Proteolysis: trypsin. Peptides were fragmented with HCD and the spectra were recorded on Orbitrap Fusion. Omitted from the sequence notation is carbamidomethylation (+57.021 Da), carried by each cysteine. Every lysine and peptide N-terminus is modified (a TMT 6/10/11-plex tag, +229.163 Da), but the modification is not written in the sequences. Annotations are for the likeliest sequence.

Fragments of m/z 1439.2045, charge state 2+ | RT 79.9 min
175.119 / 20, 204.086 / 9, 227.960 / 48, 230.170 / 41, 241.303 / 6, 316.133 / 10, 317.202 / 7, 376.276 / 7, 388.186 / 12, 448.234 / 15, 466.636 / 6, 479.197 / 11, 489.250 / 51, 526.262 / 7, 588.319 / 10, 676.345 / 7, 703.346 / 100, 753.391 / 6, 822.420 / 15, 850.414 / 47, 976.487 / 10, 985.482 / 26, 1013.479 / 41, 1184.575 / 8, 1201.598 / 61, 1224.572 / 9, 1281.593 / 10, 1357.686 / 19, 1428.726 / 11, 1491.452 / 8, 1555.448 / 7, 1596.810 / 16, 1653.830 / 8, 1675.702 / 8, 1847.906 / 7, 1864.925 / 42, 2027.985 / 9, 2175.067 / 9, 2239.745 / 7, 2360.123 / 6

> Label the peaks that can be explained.
y1 175.12; y4 448.23; y6 676.35; y9 976.49; y12 1201.60; y14 1357.69; y15 1428.73; y17 1596.81; y18 1653.83; y20 1864.93; y21 2027.99; y22 2175.07; b1 317.20; b3 489.25; b4 588.32; b5 703.35; b6 850.41; b7 1013.48; b9 1224.57; b10 1281.59; y12-NH3 1184.58; y20-NH3 1847.91; a6 822.42; a7 985.48; int. PGASNV 526.26; cleaved tag 230.17

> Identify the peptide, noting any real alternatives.
SGDVDFYPNGPAAGVPGASNVVEAAMR
ID confidence: high, 99%

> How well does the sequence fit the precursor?
Theoretical m/z = 1439.2056, thus error = -0.7 ppm.